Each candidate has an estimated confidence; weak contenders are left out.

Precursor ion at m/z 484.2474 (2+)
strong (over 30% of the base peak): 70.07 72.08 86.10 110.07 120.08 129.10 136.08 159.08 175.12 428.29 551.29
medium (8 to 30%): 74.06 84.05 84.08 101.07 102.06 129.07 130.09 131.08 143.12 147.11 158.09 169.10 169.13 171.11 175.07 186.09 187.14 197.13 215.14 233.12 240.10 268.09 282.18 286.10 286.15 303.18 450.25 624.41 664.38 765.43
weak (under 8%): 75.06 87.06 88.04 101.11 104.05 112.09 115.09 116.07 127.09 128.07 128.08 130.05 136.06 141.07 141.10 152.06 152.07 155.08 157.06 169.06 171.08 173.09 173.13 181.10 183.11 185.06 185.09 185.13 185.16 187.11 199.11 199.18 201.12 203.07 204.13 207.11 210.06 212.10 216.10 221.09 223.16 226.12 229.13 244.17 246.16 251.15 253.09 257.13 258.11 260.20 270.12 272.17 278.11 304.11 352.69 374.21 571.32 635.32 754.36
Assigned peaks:
- 175.12: y1 +R
- 246.16: y2 +A
- 303.18: y3 +G
- 450.25: y4 +F
- 551.29: y5 +T
- 664.38: y6 +I
- 765.43: y7 +T
- 203.07: b2 +DS
- 304.11: b3 +T
- 158.09: y1-NH3
- 229.13: y2-NH3
- 286.15: y3-NH3
- 374.21: y7-H2O^2
- 185.06: b2-H2O
- 286.10: b3-H2O
- 88.04: a1
- 175.07: a2
- 74.06: imm(T)
- 86.10: imm(L/I)
- 112.09: imm(R-NH3)
- 120.08: imm(F)
Peptide call: DSTITFGAR
Estimated probability: 99%
Formula: C41H66N12O15; Monoisotopic mass: 966.4771 Da; Precursor mass error: +3.3 ppm; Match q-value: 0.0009; Species: Caenorhabditis elegans; Measured neutral mass: 966.480 Da

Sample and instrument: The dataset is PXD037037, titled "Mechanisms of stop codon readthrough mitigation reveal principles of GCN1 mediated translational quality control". Organisms in this study: Caenorhabditis elegans and Homo sapiens. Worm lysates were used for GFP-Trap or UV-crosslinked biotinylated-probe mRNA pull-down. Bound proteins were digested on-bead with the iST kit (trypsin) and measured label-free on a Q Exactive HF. Peptides were produced with trypsin as the protease. Acquisition details: instrument Q Exactive HF, fragmentation HCD.